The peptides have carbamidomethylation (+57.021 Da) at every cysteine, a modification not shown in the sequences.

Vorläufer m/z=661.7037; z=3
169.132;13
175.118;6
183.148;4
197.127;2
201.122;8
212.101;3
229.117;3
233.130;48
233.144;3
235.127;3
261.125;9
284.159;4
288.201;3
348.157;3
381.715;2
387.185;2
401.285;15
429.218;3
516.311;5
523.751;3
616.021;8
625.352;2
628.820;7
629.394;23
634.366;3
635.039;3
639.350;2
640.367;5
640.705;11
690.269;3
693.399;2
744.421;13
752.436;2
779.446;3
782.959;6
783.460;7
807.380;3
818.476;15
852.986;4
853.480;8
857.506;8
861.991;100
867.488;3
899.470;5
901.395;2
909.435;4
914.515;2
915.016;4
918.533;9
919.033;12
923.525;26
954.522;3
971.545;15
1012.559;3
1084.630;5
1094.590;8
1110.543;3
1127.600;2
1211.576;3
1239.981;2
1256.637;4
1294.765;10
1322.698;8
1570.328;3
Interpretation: M[+15.9949]ISANRPIINLDLDLLR
Chance of being right: 0.99
Modifications: oxidation on M1
Calculated mass: 1982.0983 Da
Explained intensity: 72%
Backbone bonds with an ion: 14 of 16
Measured neutral mass: 1982.089 Da
Assigned peaks: 175.12 y1, 197.13 b2-CH4SO, 201.12 internal-IS, 229.12 internal-LD, 233.13 a2, 261.13 b2, 284.16 b3-CH4SO, 288.20 y2, 348.16 b3, 401.29 y3, 429.22 internal-SANR, 516.31 y4, 629.39 y5, 640.37 prec-CH4SO^3, 640.71 prec-CH4SO^3 13C, 744.42 y6, 782.96 y13^2, 783.46 y13^2 13C, 818.48 y14^2, 852.99 y15-H2O^2, 853.48 y15-NH3^2, 857.51 y7, 861.99 y15^2, 899.47 b8, 918.53 y16^2, 919.03 y16^2 13C, 954.52 y8-NH3, 971.55 y8, 1012.56 b9, 1084.63 y9, 1294.77 y11

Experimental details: Digested with trypsin. The spectra come from Orbitrap Fusion Lumos, and fragmentation was by HCD.